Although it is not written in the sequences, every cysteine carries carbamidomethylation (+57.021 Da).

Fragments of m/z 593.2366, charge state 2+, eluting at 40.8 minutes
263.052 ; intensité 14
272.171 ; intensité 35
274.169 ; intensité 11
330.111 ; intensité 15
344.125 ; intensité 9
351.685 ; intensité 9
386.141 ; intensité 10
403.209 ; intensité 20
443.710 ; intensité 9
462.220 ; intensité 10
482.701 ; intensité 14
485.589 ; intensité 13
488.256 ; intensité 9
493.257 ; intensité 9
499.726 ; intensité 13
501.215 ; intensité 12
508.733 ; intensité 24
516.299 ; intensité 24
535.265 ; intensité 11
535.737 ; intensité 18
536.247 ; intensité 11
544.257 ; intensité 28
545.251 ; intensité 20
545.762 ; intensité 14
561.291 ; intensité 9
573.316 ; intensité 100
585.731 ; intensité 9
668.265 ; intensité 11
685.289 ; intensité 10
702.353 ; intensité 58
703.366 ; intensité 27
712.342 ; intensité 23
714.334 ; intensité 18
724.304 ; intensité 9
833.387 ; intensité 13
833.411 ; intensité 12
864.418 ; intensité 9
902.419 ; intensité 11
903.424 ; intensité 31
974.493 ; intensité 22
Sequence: ANS[Phospho]MEGLMPR, 99%
Formula: C44H77N14O18PS2
Theoretical neutral mass: 1184.4719 Da
Bonds covered: 6 of 9
From protein: Adenylate cyclase type 6 (ADCY6, O43306)
Residues: 574-583
Observed mass: 1184.459 Da
Peak annotations: 272.171 y2, 351.685 y6^2, 403.209 y3, 508.733 y9-H3PO4^2, 516.299 y4, 544.257 precursor-H3PO4^2, 573.316 y5, 685.289 b7-H3PO4, 702.353 y6, 833.411 y7, 902.419 y8-H3PO4

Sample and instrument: Species of origin: Homo sapiens. Proteogenomic study of adenocarcinoma of the esophagogastric junction (AEG), profiling the proteome and phosphoproteome of tumor tissues and paired normal adjacent tissues from 103 untreated patients. Tumor versus normal differences and proteomic subtypes of tumors were examined. Enzyme: trypsin. Spectrometer: autoflex.